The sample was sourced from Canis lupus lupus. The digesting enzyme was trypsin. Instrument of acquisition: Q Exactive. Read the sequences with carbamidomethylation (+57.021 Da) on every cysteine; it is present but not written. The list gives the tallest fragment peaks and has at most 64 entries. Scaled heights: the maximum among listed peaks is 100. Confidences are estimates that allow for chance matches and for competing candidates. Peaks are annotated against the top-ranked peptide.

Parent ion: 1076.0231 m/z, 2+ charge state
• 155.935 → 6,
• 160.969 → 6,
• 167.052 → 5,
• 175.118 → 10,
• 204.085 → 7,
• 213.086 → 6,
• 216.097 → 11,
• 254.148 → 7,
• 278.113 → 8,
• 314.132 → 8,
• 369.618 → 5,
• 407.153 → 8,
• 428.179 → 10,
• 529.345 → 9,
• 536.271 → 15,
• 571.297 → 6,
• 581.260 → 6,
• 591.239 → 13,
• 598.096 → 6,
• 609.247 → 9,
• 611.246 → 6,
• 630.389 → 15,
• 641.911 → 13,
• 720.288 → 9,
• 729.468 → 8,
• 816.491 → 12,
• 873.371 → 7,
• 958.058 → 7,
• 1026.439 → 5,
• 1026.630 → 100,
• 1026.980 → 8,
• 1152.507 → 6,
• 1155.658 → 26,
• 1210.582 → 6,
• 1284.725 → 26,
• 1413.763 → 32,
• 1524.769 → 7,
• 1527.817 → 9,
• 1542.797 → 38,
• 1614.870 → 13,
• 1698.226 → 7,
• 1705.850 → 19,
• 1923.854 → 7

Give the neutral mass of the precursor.
Using (m/z − 1.00728) × 2, the mass is 2150.032 Da.

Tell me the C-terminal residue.
Residue: arginine (R).

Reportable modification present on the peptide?
No, none.

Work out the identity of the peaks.
175.118 [y1]; 529.345 [y4]; 630.389 [y5]; 729.468 [y6]; 816.491 [y7]; 1026.630 [y9]; 1155.658 [y10]; 1284.725 [y11]; 1413.763 [y12]; 1542.797 [y13]; 1705.850 [y14]; 609.247 [b5]; 1524.769 [y13-H2O]; 213.086 [b2-H2O]; 314.132 [b3-H2O]; 428.179 [b4-H2O]; 591.239 [b5-H2O]; 720.288 [b6-H2O]; 216.097 [int(TN)]; 278.113 [int(NY)]; 407.153 [int(NYE)]

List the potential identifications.
* ETTNYEEEEPLSVTQLLR (confidence 0.99)

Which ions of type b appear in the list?
b5.

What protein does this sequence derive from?
ADAM metallopeptidase domain 9 (ADAM9, A0A8C0N948), residues 204 to 221.